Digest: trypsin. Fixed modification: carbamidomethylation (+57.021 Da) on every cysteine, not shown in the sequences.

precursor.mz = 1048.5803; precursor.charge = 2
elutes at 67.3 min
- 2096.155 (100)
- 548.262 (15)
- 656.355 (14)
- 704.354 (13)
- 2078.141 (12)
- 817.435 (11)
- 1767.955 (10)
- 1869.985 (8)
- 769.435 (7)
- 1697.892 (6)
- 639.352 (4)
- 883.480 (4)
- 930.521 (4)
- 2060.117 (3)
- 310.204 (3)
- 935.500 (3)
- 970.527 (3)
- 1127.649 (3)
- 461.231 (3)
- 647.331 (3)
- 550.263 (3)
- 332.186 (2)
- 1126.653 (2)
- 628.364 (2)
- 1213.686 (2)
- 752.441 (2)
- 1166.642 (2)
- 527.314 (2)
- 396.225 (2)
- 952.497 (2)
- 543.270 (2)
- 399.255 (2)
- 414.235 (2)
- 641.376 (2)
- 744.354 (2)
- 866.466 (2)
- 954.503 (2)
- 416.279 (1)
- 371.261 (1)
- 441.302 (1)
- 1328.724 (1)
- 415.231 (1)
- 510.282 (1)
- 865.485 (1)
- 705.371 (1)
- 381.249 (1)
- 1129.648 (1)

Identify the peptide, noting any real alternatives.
{"LLTAQELNSPVILGVSEGAGK": "99%"}

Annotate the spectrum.
y4 at 332.186, y5 at 461.231, y6 at 548.262, y7 at 647.331, y8 at 704.354, y9 at 817.435, y10 at 930.521, y12 at 1126.653, y13 at 1213.686, y17 at 1697.892, y19 at 1869.985, y19++ at 935.500, b4 at 399.255, b5 at 527.314, b6 at 656.355, b7 at 769.435, b8 at 883.480, b9 at 970.527, b11 at 1166.642, b4-H2O at 381.249, b5-NH3 at 510.282, b8-H2O at 865.485, b8-NH3 at 866.466, b9-H2O at 952.497, a4 at 371.261, a6 at 628.364, prec at 2096.155, int LTAQ at 414.235, y12 isotope at 1127.649

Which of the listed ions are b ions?
b4, b5, b6, b7, b8, b9 and b11.

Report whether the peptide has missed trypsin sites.
No site was missed.

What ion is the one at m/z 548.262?
Identity of m/z 548.262: y6 - the last 6 residues (SEGAGK), charge 1+.

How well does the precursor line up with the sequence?
Calculation gives m/z 1048.5835, hence an error of -3.1 ppm.